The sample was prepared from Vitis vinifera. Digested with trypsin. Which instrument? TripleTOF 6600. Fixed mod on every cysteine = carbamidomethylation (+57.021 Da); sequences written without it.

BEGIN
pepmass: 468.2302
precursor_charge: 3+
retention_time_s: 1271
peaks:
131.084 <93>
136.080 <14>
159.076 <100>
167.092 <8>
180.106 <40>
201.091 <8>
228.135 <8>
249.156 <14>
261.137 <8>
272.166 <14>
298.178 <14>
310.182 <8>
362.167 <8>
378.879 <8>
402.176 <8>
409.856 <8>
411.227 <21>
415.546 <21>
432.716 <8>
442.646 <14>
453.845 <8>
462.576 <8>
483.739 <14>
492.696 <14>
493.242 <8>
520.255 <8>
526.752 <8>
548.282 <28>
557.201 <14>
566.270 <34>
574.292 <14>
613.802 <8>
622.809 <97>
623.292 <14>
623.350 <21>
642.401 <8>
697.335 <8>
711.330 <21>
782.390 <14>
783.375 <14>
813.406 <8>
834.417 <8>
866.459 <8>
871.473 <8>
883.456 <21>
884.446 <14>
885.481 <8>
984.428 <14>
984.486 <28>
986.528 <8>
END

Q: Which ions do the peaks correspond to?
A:
310.182  y(2) +YK
411.227  y(3) +T
548.282  y(4) +H
711.330  y(5) +Y
782.390  y(6) +A
883.456  y(7) +T
984.486  y(8) +T
566.270  y(9)^2+ +M(+15.99)
622.809  y(10)^2+ +L
415.546  y(10)^3+
159.076  b(2) +SA
272.166  b(3) +L
520.255  b(5) +M(+15.99)T
483.739  y(8)-H2O^2+
613.802  y(10)-H2O^2+
131.084  a(2)
402.176  internal YHT
884.446  y(7) isotope

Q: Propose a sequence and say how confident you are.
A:
- SALM(+15.99)TTAYHTYK | 0.99